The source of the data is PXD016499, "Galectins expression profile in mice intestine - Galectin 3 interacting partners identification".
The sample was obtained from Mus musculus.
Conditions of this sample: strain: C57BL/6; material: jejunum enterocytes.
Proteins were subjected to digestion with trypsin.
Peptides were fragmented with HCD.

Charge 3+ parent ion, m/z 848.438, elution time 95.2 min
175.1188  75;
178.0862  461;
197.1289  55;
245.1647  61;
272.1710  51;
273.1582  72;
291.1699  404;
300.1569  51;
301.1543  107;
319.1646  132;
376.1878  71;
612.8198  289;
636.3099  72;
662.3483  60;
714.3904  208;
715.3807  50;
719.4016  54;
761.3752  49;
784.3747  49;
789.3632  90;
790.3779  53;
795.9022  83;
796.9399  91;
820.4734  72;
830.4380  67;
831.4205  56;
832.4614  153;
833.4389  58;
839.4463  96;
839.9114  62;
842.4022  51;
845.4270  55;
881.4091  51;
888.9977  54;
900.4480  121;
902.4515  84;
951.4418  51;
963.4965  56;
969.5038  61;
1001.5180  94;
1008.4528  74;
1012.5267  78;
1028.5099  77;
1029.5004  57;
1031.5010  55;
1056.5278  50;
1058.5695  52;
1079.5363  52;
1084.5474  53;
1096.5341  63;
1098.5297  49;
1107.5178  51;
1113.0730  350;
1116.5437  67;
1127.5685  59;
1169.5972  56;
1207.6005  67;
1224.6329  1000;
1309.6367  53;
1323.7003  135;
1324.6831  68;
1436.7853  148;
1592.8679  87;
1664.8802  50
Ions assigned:
| m/z | ion |
|---|---|
| 178.0862 | a1 |
| 197.1289 | VP internal |
| 291.1699 | a2 |
| 301.1543 | b2-H2O |
| 319.1646 | b2 |
| 376.1878 | b3 |
| 612.8198 | y11++ |
| 662.3483 | y12++ |
| 714.3904 | y6 |
| 796.9399 | y15++ |
| 832.4614 | y16++ |
| 888.9977 | y17++ |
| 900.4480 | y8 |
| 951.4418 | b9 |
| 1008.4528 | b10 |
| 1012.5267 | y19++ |
| 1028.5099 | y9 |
| 1084.5474 | y21++ |
| 1107.5178 | b11 |
| 1113.0730 | y22++ |
| 1127.5685 | y10 |
| 1169.5972 | y23++ |
| 1207.6005 | y11-NH3 |
| 1224.6329 | y11 |
| 1323.7003 | y12 |
| 1436.7853 | y13 |
| 1592.8679 | y15 |
Hits:
- (ac)-YLGGSSC(cam)IAGVLVPVQGEPGRQEK 0.75